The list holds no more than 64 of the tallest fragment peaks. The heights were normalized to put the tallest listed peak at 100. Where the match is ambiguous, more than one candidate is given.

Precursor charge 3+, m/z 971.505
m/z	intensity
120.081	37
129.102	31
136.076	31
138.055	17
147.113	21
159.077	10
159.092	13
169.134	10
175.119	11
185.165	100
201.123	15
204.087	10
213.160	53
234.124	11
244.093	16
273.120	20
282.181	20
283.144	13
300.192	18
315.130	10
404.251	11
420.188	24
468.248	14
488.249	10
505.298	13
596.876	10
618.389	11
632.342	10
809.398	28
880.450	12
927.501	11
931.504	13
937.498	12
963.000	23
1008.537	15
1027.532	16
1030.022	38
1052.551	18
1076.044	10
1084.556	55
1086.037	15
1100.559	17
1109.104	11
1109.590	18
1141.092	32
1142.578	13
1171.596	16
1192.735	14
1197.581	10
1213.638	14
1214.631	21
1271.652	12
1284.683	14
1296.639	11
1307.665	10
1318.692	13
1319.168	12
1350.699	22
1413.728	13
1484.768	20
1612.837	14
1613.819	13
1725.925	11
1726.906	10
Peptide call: VLSANFINEAQLQAELYKM[+15.9949]DLTGSLK, probability 99%
PTMs: oxidation on M19 | Elemental formula: C129H210N32O42S | Share of listed intensity explained: 69% | Backbone bonds with an ion: 21 of 25 | Protein: Vitellogenin domain-containing protein (apobb.1, A0A8C4GX89) | Protein's organism: Dicentrarchus labrax | Stretches of unproven order: V1-L2, M19-D20, G23-L25
Identified fragments: imm F (120.081) | y(1)-H2O (129.102) | imm Y (136.076) | y(1) (147.113) | int SA (159.077) | a(2) (185.165) | int LS (201.123) | b(2) (213.160) | int NE (244.093) | int SAN (273.120) | b(3)-H2O (282.181) | b(3) (300.192) | int NEA (315.130) | y(4) (404.251) | int SANF (420.188) | b(5)-NH3 (468.248) | y(5) (505.298) | y(6) (618.389) | b(6) (632.342) | y(8) (880.450) | y(16)^2+ (927.501) | y(17)^2+ (963.000) | y(9) (1008.537) | y(18)^2+ (1027.532) | y(19)-CH4SO^2+ (1052.551) | y(19)-NH3^2+ (1076.044) | y(19)^2+ (1084.556) | y(20)^2+ (1141.092) | y(10) (1171.596) | y(21)^2+ (1214.631) | y(22)^2+ (1271.652) | y(11) (1284.683) | y(24)-CH4SO^2+ (1318.692) | y(24)^2+ (1350.699) | y(12) (1413.728) | y(13) (1484.768) | y(14) (1612.837) | y(15) (1725.925)

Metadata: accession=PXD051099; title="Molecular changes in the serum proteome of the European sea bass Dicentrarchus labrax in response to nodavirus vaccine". The sample was prepared from Dicentrarchus labrax. Conditions of this sample: material: blood serum. Proteolysis was carried out with trypsin. The instrument was Orbitrap Exploris 480.